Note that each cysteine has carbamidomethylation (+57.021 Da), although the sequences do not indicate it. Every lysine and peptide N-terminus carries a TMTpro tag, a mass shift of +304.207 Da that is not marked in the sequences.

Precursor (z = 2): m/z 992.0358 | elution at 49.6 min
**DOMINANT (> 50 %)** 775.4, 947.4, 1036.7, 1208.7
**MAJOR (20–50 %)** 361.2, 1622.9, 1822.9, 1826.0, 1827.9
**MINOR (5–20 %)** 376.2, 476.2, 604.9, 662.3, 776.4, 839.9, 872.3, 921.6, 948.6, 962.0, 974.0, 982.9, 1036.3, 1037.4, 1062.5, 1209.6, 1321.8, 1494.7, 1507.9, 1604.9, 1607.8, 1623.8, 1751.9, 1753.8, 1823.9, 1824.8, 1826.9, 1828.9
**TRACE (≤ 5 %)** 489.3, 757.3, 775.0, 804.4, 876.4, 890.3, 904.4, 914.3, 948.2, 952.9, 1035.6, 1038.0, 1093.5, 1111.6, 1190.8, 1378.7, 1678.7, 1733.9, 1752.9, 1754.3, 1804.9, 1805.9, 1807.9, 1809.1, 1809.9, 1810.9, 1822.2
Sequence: AIKDGDIGEDEGR
Match confidence: almost certain
Modifications: only the fixed ones | Calculated mass: 1982.0566 Da | Precursor error: +0.2 ppm | Cleavages seen: 11 of 12 | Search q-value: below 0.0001 | Source protein: Ribosome-recycling factor (frr, A0A291QH91) | Taxon: Streptomyces formicae | Observed mass: 1982.057 Da | Order not fixed by the main ion series: G12-R13
Annotated peaks: 361.2 is y3+ | 376.2 is b1+ | 476.2 is y4+ | 489.3 is b2+ | 604.9 is b6++ | 662.3 is y6+ | 757.3 is y7-H2O+ | 775.4 is y7+ | 776.4 is y7+ M+1 | 804.4 is y12++ | 872.3 is y8-H2O+ | 890.3 is y8+ | 921.6 is b3+ | 947.4 is y9+ | 1036.7 is b4+ | 1062.5 is y10+ | 1190.8 is b6-H2O+ | 1208.7 is b6+ | 1209.6 is b6+ M+1 | 1321.8 is b7+ | 1378.7 is b8+ | 1494.7 is y11+ | 1507.9 is b9+ | 1604.9 is b10-H2O+ | 1607.8 is y12+ | 1622.9 is b10+ | 1623.8 is b10+ M+1 | 1733.9 is b11-H2O+ | 1751.9 is b11+ | 1752.9 is b11+ M+1

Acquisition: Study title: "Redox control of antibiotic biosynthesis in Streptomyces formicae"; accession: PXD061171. The sample was taken from Streptomyces formicae. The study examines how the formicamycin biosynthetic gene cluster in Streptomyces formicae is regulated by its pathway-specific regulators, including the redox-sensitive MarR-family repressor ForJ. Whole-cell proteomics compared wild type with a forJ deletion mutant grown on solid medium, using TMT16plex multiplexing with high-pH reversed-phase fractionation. Experimental condition: material: whole-cell biomass; medium: SFM agar; time: 5 days growth. The proteins had been digested by trypsin. Fragmentation: CID; instrument: Orbitrap Eclipse. Fragment m/z values are accurate only to about 0.5.